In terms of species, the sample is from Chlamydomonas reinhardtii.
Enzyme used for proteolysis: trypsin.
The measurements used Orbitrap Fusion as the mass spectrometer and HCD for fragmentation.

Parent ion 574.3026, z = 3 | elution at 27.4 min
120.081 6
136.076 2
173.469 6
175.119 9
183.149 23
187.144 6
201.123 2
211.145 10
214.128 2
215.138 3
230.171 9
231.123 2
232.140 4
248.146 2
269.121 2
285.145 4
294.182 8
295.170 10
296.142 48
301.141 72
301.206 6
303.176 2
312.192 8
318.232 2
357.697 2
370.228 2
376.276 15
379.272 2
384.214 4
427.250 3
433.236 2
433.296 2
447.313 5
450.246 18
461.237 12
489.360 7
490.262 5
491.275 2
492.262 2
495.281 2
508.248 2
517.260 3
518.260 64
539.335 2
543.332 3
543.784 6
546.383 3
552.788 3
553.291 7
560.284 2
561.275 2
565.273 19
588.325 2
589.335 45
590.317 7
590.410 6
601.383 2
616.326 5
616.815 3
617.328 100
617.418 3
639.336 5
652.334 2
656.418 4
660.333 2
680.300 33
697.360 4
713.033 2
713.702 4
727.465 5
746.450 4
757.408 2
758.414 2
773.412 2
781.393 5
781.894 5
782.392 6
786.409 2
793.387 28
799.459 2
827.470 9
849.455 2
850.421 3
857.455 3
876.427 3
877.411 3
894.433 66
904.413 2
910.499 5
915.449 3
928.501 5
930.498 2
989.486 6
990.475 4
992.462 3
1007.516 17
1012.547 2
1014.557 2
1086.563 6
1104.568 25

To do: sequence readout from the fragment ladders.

At charge 3+, a precursor m/z of 574.3026 gives a neutral mass of 1719.886 Da.

For the y series, read from the C-terminus and start from water plus a proton (19.018):
y1 175.119: +156.101 = R
y2 303.176: +128.057 = Q
y3 450.246: +147.070 = F
y4 565.273: +115.027 = D
y5 680.300: +115.027 = D
y6 793.387: +113.087 = L/I
y7 894.433: +101.046 = T
y8 1007.516: +113.083 = L/I
y9 1104.568: +97.052 = P
Last y ion to whole peptide (MH+): 616.33 = a gap (residues unknown)

b series read N-terminus first; origin at a proton (1.007):
b1 301.206: +300.199 = A with the terminal +229.16
b2 461.237: +160.031 = C(+57.02)
b3 518.260: +57.023 = G
b4 617.328: +99.068 = V
b6 827.470: +210.142 = a gap that fits L/I + P (order open)

The assignment is (tmt)-AC(cam)GVPLTLDDFQR, and calculation gives its mass as 1719.882 Da. These steps cannot tell L from I.

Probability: 0.99
Peak identities: imm(F) = 120.08 | y1 = 175.12 | internal PL-CO = 183.15 | internal LT-CO = 187.14 | internal PL = 211.15 | internal LT = 215.14 | intact tag = 230.17 | internal PLT-H2O = 294.18 | b1 = 301.21 | y2 = 303.18 | internal PLT = 312.19 | y3 = 450.25 | b2 = 461.24 | a3 = 490.26 | b3 = 518.26 | y9-H2O++ = 543.78 | y9++ = 552.79 | y4 = 565.27 | a4 = 589.34 | b4 = 617.33 | y5 = 680.30 | y6 = 793.39 | b6 = 827.47 | y7-H2O = 876.43 | y7-NH3 = 877.41 | y7 = 894.43 | b7-H2O = 910.50 | y8 = 1007.52 | y9-H2O = 1086.56 | y9 = 1104.57